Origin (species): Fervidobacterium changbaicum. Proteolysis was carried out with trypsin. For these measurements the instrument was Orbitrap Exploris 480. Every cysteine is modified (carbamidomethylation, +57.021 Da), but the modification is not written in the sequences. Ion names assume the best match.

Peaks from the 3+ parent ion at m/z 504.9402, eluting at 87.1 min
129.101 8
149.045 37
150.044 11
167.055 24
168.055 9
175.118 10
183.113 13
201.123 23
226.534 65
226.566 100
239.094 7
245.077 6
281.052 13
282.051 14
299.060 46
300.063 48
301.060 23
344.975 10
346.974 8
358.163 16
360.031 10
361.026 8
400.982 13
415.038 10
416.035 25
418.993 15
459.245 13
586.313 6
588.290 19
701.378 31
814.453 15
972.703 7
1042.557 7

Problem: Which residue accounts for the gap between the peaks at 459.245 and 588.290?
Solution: The step is 129.045; glutamate (E) has residue mass 129.043 and matches it.

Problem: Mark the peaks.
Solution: 175.12 is y1, 459.25 is y3, 588.29 is y4, 701.38 is y5, 814.45 is y6, 1042.56 is y8, 586.31 is y9 2+, 201.12 is a2

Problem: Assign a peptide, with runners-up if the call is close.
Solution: EVIEDIIIEFHR
How sure: confident

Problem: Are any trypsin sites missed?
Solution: No missed sites.

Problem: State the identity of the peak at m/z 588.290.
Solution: The ion observed at m/z 588.290 is y4. It represents the last 4 residues (EFHR), charge 1+.

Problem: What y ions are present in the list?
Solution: y1, y3, y4, y5, y6, y8 and y9.

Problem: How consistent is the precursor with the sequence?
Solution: The error is +0.2 ppm, given a calculated m/z of 504.9401.